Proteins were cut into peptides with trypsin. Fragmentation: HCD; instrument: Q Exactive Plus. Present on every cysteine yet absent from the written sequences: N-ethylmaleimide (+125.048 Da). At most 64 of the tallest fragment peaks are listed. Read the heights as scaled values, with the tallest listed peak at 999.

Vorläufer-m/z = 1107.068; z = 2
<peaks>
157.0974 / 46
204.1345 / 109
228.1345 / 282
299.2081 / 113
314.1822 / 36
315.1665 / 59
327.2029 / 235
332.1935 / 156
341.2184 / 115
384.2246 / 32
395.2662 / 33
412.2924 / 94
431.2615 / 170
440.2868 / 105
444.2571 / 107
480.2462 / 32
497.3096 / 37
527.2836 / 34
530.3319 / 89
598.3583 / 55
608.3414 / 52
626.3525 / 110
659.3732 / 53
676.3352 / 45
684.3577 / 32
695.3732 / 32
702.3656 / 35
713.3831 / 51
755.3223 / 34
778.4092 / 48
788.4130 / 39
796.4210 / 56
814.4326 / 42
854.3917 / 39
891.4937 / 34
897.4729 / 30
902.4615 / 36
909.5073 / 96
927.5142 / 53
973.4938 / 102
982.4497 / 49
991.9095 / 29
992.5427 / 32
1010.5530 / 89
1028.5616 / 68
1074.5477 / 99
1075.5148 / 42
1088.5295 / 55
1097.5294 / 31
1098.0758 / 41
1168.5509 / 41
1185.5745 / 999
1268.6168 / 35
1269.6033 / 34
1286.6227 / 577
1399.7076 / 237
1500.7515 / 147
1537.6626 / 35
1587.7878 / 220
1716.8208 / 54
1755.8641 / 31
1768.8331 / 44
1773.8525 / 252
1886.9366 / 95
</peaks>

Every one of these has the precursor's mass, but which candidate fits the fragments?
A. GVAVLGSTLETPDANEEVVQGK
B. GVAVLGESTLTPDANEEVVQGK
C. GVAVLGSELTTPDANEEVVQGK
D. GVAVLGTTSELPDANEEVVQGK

Choice B (GVAVLGESTLTPDANEEVVQGK). Matches among the b and y ions: 21 for A, 27 for B, 23 for C and 20 for D.

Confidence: secure
Annotation:
157.10,b2
204.13,y2
228.13,b3
299.21,a4
314.18,y3-H2O
315.17,y3-NH3
327.20,b4
332.19,y3
341.22,int. AVLG
384.22,int. VVQG
412.29,a5
431.26,y4
440.29,b5
497.31,b6
530.33,y5
598.36,a7
608.34,b7-H2O
626.35,b7
659.37,y6
695.37,b8-H2O
713.38,b8
788.41,y7
796.42,b9-H2O
814.43,b9
902.46,y8
909.51,b10-H2O
927.51,b10
973.49,y9
1010.55,b11-H2O
1028.56,b11
1088.53,y10
1168.55,y11-NH3
1185.57,y11
1268.62,y12-H2O
1269.60,y12-NH3
1286.62,y12
1399.71,y13
1500.75,y14
1587.79,y15
1716.82,y16
1773.85,y17
1886.94,y18